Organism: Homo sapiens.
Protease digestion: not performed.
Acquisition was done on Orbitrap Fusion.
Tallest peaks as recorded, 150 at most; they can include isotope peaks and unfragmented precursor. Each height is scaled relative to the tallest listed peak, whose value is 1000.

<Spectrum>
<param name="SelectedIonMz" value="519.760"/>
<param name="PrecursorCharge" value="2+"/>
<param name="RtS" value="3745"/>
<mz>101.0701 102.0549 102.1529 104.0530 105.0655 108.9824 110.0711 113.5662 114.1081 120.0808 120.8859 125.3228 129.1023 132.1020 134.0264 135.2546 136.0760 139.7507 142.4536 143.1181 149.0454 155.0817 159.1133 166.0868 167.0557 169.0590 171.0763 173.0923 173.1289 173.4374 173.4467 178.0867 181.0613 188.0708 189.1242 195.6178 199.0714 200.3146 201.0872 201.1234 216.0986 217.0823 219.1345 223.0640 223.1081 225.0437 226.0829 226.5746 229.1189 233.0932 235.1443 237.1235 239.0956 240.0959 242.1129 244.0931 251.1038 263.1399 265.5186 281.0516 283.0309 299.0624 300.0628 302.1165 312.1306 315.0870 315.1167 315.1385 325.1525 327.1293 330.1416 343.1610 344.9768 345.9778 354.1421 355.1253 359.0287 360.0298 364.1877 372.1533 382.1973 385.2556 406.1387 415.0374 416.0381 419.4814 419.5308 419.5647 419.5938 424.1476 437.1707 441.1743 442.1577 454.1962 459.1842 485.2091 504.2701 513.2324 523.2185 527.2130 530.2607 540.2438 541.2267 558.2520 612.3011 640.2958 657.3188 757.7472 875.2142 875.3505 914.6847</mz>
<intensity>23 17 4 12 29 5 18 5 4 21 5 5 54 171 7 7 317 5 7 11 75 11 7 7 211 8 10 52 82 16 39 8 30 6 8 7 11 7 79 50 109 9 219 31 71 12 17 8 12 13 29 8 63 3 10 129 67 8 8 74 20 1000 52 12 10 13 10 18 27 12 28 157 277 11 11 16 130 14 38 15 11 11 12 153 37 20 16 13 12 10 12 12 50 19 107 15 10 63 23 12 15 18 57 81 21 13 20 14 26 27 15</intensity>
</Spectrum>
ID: SQNEVVYSL
Confidence in the match: 99%
Alternatives: none close
Modifications: none | Molecular formula: C45H71N11O17 | Calculated mass: 1037.5029 Da | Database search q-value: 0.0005 | Source protein: Alpha-N-acetylglucosaminidase (NAGLU, P54802) | Position in protein: 449-457 | Organism: Homo sapiens | Precursor neutral mass: 1037.505 Da | Order not fixed by the main ion series: S1-Q2
Identified fragments: 132.1020 = y1; 219.1345 = y2; 382.1973 = y3; 216.0986 = b2; 330.1416 = b3; 459.1842 = b4; 558.2520 = b5; 657.3188 = b6; 201.1234 = y2-H2O; 364.1877 = y3-H2O; 199.0714 = b2-NH3; 312.1306 = b3-H2O; 441.1743 = b4-H2O; 442.1577 = b4-NH3; 540.2438 = b5-H2O; 541.2267 = b5-NH3; 640.2958 = b6-NH3; 530.2607 = a5; 325.1525 = int NEV-H2O; 343.1610 = int NEV; 354.1421 = int QNE-H2O; 372.1533 = int QNE; 101.0701 = imm(Q); 102.0549 = imm(E); 136.0760 = imm(Y)